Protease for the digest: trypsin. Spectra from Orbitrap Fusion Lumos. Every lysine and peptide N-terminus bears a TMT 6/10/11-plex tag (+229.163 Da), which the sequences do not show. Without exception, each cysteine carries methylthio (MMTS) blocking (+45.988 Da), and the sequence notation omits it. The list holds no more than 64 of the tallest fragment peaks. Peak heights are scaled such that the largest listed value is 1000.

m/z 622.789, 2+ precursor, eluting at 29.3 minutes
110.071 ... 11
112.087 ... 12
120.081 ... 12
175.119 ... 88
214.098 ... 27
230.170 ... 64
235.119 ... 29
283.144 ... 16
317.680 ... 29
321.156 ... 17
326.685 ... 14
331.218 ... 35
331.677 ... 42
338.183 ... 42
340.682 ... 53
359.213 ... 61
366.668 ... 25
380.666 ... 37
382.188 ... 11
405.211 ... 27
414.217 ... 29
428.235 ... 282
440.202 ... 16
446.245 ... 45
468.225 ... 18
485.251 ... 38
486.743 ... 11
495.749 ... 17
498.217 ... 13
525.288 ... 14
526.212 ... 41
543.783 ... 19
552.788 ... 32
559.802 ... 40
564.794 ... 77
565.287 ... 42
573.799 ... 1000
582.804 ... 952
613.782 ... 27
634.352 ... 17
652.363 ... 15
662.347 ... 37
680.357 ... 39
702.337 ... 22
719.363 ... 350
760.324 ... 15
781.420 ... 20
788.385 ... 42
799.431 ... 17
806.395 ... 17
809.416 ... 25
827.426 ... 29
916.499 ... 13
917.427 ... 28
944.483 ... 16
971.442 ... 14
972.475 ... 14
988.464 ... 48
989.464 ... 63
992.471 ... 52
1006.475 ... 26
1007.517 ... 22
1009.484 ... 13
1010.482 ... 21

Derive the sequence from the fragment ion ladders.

The uncharged mass of the precursor at m/z 622.789 (2+) is 1243.563 Da.

Starting from water plus a proton (19.018), the y series reads from the C-terminus:
y1 175.119: +156.101 = R
y2 338.183: +163.064 = Y
y3 485.251: +147.068 = F
y5 719.363: +234.112 = possibly A + Y, or F + S, or H + P
Interval from the last y ion to the full peptide (MH+): 525.21 = possibly C(+45.99) + M(+15.99), after taking off the terminal +229.16

Start at 1.007 (a proton) and follow the b series from the N-terminus:
b1 359.213: +358.206 = E with the terminal +229.16
b2 526.212: +166.999 = S(+79.97)
b4 760.324: +234.112 = possibly A + Y, or F + S, or H + P
The last b ion falls 466.24 short of MH+ minus water, which corresponds to a gap that this step does not resolve

The steps fix ES[Phospho]{234.112}FYR, where a mass stands for residues that they leave open.

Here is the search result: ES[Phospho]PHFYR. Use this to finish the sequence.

- PH: calculated 234.112, observed 234.112
Peptide mass: 1243.559 Da (calculated).

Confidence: confident
Fragment assignments: immonium H 110.071, immonium R-NH3 112.087, immonium F 120.081, y1 175.119, intact tag 230.170, int(PH) 235.119, y2-NH3 321.156, a1 331.218, b4-H3PO4++ 331.677, y2 338.183, b1 359.213, b4++ 380.666, int(PHF) 382.188, b5-H3PO4++ 405.211, b2-H3PO4 428.235, y3-NH3 468.225, y3 485.251, b6-H3PO4++ 486.743, a2 498.217, b3-H3PO4 525.288, b2 526.212, parent-H3PO4++ 573.799, parent-H2O++ 613.782, b4-H3PO4 662.347, y5-NH3 702.337, y5 719.363, b4 760.324, y6-H3PO4 788.385, b5-H3PO4 809.416, b6-H3PO4 972.475